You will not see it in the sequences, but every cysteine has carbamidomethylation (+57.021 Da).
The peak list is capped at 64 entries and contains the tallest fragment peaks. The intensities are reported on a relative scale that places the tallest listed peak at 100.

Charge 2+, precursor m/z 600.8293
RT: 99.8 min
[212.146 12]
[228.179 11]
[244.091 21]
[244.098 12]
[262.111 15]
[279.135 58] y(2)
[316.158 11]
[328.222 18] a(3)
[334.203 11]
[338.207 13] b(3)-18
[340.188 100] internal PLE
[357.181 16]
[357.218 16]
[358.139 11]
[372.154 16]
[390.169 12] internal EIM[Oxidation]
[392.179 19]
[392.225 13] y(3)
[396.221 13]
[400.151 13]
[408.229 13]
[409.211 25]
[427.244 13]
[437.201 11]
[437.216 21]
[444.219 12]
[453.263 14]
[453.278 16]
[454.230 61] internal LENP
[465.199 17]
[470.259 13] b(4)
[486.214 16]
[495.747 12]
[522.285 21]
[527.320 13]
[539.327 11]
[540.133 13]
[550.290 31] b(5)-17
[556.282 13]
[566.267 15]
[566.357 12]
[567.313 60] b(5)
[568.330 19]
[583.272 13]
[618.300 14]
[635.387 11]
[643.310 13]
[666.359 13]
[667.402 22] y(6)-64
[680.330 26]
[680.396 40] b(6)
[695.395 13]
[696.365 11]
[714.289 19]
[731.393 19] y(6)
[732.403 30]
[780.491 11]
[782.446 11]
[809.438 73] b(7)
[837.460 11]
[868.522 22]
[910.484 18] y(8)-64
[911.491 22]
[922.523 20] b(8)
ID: ILENPLEIM[Oxidation]L
Est. probability: 99%
Calculated mass: 1199.6472 Da; Mass error: -2.6 ppm; Intensity explained: 44%; Source protein: Dihydrolipoyllysine-residue acetyltransferase component of pyruvate dehydrogenase complex, mitochondrial (lat1, O59816); Protein's organism: Schizosaccharomyces pombe; Measured neutral mass: 1199.644 Da

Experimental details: Organism(s): Schizosaccharomyces pombe 927. The peptides come from proteins digested with trypsin. For these measurements the instrument was timsTOF Pro.